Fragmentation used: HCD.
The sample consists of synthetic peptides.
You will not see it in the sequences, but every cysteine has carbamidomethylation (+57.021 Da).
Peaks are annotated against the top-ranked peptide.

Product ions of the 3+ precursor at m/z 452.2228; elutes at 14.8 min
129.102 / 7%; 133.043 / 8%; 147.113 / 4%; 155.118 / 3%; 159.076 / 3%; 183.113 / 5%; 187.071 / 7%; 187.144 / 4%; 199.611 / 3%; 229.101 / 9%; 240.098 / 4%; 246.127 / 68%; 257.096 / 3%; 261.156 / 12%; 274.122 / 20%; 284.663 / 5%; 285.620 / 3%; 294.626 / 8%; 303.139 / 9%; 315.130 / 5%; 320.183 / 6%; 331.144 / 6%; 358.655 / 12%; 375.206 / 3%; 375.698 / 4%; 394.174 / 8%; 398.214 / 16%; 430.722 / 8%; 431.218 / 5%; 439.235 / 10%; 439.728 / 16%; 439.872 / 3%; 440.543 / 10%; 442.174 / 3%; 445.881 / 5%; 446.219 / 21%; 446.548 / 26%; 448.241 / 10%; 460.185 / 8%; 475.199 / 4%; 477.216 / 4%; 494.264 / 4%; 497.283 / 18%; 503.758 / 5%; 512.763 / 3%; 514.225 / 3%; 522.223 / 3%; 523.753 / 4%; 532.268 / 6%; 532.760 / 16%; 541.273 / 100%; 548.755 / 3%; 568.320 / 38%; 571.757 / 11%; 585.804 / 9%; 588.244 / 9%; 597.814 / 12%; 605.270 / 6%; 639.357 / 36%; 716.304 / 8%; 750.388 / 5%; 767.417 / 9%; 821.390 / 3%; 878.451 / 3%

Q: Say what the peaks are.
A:
147.113,y1 +K
261.156,y3 +GG
398.214,y4 +H
199.611,y4++
497.283,y5 +V
568.320,y6 +A
284.663,y6++
639.357,y7 +A
320.183,y7++
767.417,y8 +Q
448.241,y9++ +Q
512.763,y10++ +E
541.273,y11++ +G
597.814,y12++ +L
274.122,b2 +CL
331.144,b3 +G
460.185,b4 +E
588.244,b5 +Q
716.304,b6 +Q
129.102,y1-H2O
750.388,y8-NH3
375.698,y8-NH3++
878.451,y9-NH3
439.728,y9-NH3++
503.758,y10-H2O++
532.268,y11-H2O++
532.760,y11-NH3++
442.174,b4-H2O
133.043,a1
246.127,a2
446.219,precursor-H2O+++
446.548,precursor-NH3+++
159.076,GE-CO internal
187.071,GE internal
315.130,GEQ internal

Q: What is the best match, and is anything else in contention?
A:
#1 CLGEQQAAVHGGK (0.99)

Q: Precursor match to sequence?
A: Using the theoretical m/z of 452.2226, one obtains an error of +0.5 ppm.